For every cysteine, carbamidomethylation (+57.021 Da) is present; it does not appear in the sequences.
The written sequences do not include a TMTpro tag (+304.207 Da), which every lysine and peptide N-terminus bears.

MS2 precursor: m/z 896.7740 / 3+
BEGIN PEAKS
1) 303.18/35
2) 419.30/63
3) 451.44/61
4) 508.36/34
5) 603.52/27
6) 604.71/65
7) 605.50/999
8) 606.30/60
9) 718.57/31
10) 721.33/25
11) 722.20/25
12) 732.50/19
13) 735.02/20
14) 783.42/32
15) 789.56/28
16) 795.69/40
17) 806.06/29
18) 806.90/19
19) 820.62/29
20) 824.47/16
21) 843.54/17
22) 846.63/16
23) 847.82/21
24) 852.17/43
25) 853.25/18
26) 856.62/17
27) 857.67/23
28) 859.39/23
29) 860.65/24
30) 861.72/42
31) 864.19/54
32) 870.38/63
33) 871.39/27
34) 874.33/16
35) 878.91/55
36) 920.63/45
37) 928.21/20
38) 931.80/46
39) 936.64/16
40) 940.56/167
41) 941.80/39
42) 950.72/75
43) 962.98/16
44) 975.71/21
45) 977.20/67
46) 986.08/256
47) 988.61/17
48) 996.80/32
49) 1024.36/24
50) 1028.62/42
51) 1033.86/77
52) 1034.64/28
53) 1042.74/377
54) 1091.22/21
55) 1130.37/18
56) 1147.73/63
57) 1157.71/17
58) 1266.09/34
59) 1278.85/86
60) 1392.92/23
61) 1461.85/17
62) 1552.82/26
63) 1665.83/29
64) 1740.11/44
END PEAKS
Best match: NPDGTMNLMNW[Dioxidation]ECAIPGK (0.85)
Theoretical neutral mass: 2687.3003 Da | Precursor error: -0.0 ppm | Share of listed intensity explained: 59% | Bond coverage: 9 of 17 | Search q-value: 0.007 | Protein: SUMO-conjugating enzyme UBC9 (UBE2I, P63279) | Position in protein: 31-48 | Order not shown by the fragments: P2-M6, N7-L8, N10-W11, E12-A14
Fragment ions:
BEGIN PEAKS
1) 303.18/35 [?]
2) 419.30/63 [b1]
3) 451.44/61 [y1]
4) 508.36/34 [y2]
5) 603.52/27 [a3]
6) 604.71/65 [?]
7) 605.50/999 [y3]
8) 606.30/60 [y3+i]
9) 718.57/31 [y4]
10) 721.33/25 [?]
11) 722.20/25 [?]
12) 732.50/19 [?]
13) 735.02/20 [?]
14) 783.42/32 [?]
15) 789.56/28 [?]
16) 795.69/40 [?]
17) 806.06/29 [b11(2+)]
18) 806.90/19 [?]
19) 820.62/29 [?]
20) 824.47/16 [?]
21) 843.54/17 [?]
22) 846.63/16 [?]
23) 847.82/21 [?]
24) 852.17/43 [?]
25) 853.25/18 [?]
26) 856.62/17 [?]
27) 857.67/23 [?]
28) 859.39/23 [?]
29) 860.65/24 [?]
30) 861.72/42 [b12-H2O(2+)]
31) 864.19/54 [?]
32) 870.38/63 [?]
33) 871.39/27 [?]
34) 874.33/16 [?]
35) 878.91/55 [?]
36) 920.63/45 [b6]
37) 928.21/20 [?]
38) 931.80/46 [?]
39) 936.64/16 [?]
40) 940.56/167 [?]
41) 941.80/39 [?]
42) 950.72/75 [?]
43) 962.98/16 [?]
44) 975.71/21 [?]
45) 977.20/67 [b14-H2O(2+)]
46) 986.08/256 [b14(2+)]
47) 988.61/17 [?]
48) 996.80/32 [?]
49) 1024.36/24 [?]
50) 1028.62/42 [?]
51) 1033.86/77 [?]
52) 1034.64/28 [?]
53) 1042.74/377 [b15(2+)]
54) 1091.22/21 [b16(2+)]
55) 1130.37/18 [?]
56) 1147.73/63 [b8]
57) 1157.71/17 [?]
58) 1266.09/34 [?]
59) 1278.85/86 [b9]
60) 1392.92/23 [?]
61) 1461.85/17 [?]
62) 1552.82/26 [?]
63) 1665.83/29 [?]
64) 1740.11/44 [?]
END PEAKS

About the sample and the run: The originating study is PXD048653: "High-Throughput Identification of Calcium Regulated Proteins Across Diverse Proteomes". Organism: Homo sapiens. Conditions of this sample: strain: HEK293T; material: cell lysate, soluble fraction after heating; treatment: thermal gradient 42-62 °C (PISA). Digest: trypsin. The spectra come from Orbitrap Eclipse, and fragmentation was by CID. Fragment m/z values are accurate only to about 0.5.